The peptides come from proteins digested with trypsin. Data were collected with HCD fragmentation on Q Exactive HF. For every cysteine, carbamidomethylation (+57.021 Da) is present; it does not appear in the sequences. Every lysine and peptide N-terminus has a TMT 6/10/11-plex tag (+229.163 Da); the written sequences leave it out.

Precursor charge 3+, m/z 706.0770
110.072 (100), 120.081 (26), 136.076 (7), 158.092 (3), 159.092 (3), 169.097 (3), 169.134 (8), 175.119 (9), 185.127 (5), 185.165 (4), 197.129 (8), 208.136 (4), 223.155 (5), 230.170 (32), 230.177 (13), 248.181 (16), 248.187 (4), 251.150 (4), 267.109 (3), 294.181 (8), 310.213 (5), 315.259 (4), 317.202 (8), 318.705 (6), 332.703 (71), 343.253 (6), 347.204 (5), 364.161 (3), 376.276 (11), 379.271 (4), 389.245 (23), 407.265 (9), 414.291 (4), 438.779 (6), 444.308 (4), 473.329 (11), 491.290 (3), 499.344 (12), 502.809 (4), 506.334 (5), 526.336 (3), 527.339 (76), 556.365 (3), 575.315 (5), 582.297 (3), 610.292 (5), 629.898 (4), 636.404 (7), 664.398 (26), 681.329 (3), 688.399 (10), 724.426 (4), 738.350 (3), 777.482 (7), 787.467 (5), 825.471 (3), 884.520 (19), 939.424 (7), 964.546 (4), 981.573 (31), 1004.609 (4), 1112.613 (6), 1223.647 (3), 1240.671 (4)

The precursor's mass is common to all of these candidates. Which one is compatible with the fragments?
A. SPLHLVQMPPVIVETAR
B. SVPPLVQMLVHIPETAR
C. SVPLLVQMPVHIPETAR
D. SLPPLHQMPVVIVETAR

It is A, SPLHLVQMPPVIVETAR. Matched b and y ion counts: 19 for A, 3 for B, 3 for C and 7 for D.

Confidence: confident, 99%
Peaks accounted for:
- 110.072: H immonium
- 527.339: b3
- 332.703: b4 2+
- 230.170: cleaved tag
- 981.573: y9
- 664.398: b4
- 389.245: b5 2+
- 884.520: y8
- 499.344: a3
- 688.399: y6
- 175.119: y1
- 407.265: internal PPVI
- 317.202: b1
- 294.181: internal PPV
- 169.134: internal PV-CO
- 197.129: internal PV
- 636.404: a4
- 777.482: b5
- 438.779: b6 2+
- 1112.613: y10
- 347.204: y3
- 506.334: internal PPVIV
- 223.155: internal LH-CO
- 575.315: y5
- 787.467: y7
- 310.213: internal PVI
- 1240.671: y11
- 502.809: b7 2+
- 1004.609: b7
- 251.150: internal LH
- 964.546: y9-NH3
- 491.290: y9 2+
- 1223.647: y11-NH3
- 158.092: y1-NH3